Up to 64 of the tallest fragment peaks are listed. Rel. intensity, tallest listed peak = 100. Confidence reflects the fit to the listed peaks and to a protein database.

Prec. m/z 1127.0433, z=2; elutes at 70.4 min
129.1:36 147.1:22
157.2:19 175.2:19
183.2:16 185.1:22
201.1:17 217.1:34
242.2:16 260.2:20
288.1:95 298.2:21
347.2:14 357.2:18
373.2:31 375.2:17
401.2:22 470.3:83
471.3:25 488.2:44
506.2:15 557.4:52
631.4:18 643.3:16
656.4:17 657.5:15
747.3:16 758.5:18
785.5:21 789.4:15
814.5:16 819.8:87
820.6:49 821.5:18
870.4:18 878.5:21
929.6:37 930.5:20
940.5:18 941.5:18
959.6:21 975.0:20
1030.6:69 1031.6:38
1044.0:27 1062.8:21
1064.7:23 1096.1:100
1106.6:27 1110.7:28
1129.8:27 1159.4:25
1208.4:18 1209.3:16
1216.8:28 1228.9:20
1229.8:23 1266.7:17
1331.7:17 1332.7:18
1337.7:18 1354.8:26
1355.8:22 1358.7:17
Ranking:
1) TDAISMTSDDSVTGSEVSPLIK (99%)
Precursor error: -0.4 ppm | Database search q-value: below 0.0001 | Measured neutral mass: 2252.072 Da
Peak labels:
y1-H2O: 129.1
y1: 147.1
b2: 217.1
y2-H2O: 242.2
y2: 260.2
b3: 288.1
y3: 373.2
b4: 401.2
y4: 470.3
y4 iso1: 471.3
b5: 488.2
y5: 557.4
y6: 656.4
y7: 785.5
b8-H2O: 789.4
y9: 929.6
y9 iso1: 930.5
y10: 1030.6
y10 iso1: 1031.6
y11: 1129.8
y12: 1216.8
y13: 1331.7

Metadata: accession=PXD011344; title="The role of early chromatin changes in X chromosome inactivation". In terms of species, the sample is from Mus musculus. Sample details: strain: TX1072 female embryonic stem cell line or derived clone; material: embryonic stem cell nuclear extract; extract: anti-FLAG immunoprecipitation, on-bead digest. Digestion was done with trypsin. Fragment spectra were generated by HCD and measured on Orbitrap Fusion. Fragment tolerance: 0.5 m/z.